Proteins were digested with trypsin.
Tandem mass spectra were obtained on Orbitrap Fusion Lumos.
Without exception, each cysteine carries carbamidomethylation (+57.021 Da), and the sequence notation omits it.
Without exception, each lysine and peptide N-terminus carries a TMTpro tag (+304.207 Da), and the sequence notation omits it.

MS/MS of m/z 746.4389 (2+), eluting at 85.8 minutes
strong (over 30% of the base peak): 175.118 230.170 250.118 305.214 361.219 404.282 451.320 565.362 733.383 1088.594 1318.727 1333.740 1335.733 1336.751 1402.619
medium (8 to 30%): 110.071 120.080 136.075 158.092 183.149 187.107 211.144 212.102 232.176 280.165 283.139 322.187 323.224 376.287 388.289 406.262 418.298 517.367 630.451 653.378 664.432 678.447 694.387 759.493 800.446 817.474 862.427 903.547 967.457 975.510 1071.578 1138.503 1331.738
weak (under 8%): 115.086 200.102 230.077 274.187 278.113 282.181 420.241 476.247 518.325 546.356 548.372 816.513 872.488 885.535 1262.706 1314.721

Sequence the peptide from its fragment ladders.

The precursor m/z of 746.4389 at charge 2+ translates to a neutral mass of 1490.863 Da.

Starting from water plus a proton (19.018), the y series reads from the C-terminus:
y1 175.118: +156.100 = R
y2 274.187: +99.069 = V
y3 361.219: +87.032 = S
y4 476.247: +115.028 = tentatively D
y ion 733.383: +257.136 = a gap consistent with A + W, or R + T
y ion 862.427: +129.044 = E
y ion 975.510: +113.083 = L/I
y ion 1088.594: +113.084 = L/I
Subtract the last y ion from the whole peptide (MH+): 403.28 = V with the terminal +304.21

Reading the b ions from the N-terminus, with a proton (1.007) as the start:
b1 404.282: +403.275 = V with the terminal +304.21
b2 517.367: +113.085 = L/I
b3 630.451: +113.084 = L/I
b4 759.493: +129.042 = E
b5 816.513: +57.020 = G
b6 903.547: +87.034 = S

Given the precursor mass, the b ion at 903.547 and the y ion at 476.247 break bonds that are 113.08 apart: L/I

Combined: VLLEGSL<gap 115.028>SVR. These steps give only the mass of each gap. Each L may be isoleucine.

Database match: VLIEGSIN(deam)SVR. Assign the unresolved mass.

The gap of 115.028 is N(deam), calculated 115.027.
Its calculated mass is 1490.863 Da, and the precursor gives 1490.863.

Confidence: 99%
Interpreted peaks: y1-NH3 (158.092), y1 (175.118), y2 (274.187), intact tag (305.214), y3 (361.219), a1 (376.287), b1 (404.282), y4 (476.247), b2 (517.367), b3 (630.451), y7 (733.383), b4 (759.493), b5 (816.513), y8 (862.427), b6-H2O (885.535), b6 (903.547), y9 (975.510), y10 (1088.594)